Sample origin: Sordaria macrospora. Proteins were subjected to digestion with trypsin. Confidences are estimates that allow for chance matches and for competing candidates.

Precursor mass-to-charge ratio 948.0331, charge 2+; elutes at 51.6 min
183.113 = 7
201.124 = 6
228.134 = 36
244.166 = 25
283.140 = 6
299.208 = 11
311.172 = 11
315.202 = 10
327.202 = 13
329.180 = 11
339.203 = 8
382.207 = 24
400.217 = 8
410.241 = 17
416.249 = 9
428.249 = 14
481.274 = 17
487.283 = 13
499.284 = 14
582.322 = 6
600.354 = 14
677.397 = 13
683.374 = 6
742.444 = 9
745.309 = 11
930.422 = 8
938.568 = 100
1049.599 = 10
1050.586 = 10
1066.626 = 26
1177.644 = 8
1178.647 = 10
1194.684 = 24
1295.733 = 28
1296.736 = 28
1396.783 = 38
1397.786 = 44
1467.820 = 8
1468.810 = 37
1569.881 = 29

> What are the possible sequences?
AGVVTATTQQPVAALATAPK 0.99

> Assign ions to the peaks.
[(244.166, "y2"), (315.202, "y3"), (416.249, "y4"), (487.283, "y5"), (742.444, "y8"), (938.568, "y10"), (1066.626, "y11"), (1194.684, "y12"), (1295.733, "y13"), (1396.783, "y14"), (1467.820, "y15"), (228.134, "b3"), (327.202, "b4"), (428.249, "b5"), (499.284, "b6"), (1049.599, "y11-17"), (1177.644, "y12-17"), (410.241, "b5-18"), (481.274, "b6-18"), (582.322, "b7-18"), (683.374, "b8-18"), (299.208, "a4"), (183.113, "internal VT-18"), (201.124, "internal VT"), (339.203, "internal PVAA"), (1178.647, "y12-17 isotope"), (1296.736, "y13 isotope"), (1397.786, "y14 isotope")]